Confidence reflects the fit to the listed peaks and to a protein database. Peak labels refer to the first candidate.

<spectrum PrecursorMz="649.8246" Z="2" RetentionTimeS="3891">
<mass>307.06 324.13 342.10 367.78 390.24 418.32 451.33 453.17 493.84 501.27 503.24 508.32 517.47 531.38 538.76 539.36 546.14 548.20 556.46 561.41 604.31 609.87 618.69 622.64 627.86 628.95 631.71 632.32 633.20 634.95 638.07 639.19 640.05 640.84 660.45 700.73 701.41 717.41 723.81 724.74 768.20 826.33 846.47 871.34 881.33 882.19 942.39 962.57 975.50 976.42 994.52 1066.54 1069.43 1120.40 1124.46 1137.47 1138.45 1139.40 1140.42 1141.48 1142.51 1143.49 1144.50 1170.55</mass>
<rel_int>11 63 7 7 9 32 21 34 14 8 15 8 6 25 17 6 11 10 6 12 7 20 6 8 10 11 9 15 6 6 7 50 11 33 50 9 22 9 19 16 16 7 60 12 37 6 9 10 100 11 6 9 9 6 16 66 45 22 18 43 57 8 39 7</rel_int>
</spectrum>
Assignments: 324.13 (y2 +C(mmts)R); 453.17 (y3 +E); 639.19 (y5 +GE); 768.20 (y6 +E); 881.33 (y7 +L); 418.32 (b1 +(tmtpro)-L); 531.38 (b2 +L); 660.45 (b3 +E); 717.41 (b4 +G); 846.47 (b5 +E); 975.50 (b6 +E); 1124.46 (b7 +C(mmts)); 307.06 (y2-17); 390.24 (a1); 503.24 (a2); 632.32 (a3); 640.84 (precursor-18^2+); 640.05 (y5 isotope); 882.19 (y7 isotope); 976.42 (b6 isotope)
Best candidate: (tmtpro)-LLEGEEC(mmts)R
Estimated confidence: very high
Other contenders: -
Calculated mass: 1297.6331 Da; Share of listed intensity explained: 48%; Backbone bonds with an ion: 7 of 7; Measured neutral mass: 1297.635 Da; Order not shown by the fragments: none

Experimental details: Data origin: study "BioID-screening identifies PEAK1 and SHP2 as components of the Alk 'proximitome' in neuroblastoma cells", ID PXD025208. Sample from Homo sapiens. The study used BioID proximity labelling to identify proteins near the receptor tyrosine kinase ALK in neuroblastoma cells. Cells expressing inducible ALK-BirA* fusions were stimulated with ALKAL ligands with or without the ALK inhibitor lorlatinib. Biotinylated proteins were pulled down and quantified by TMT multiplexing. Experimental condition: strain: neuroblastoma cell line expressing inducible ALK-BirA*; material: cells; extract: streptavidin pull-down of biotinylated proteins. Digestion was done with trypsin. Note that the data were acquired on Orbitrap Fusion Lumos with CID fragmentation. The fragment scans are low resolution (about ±0.5 m/z).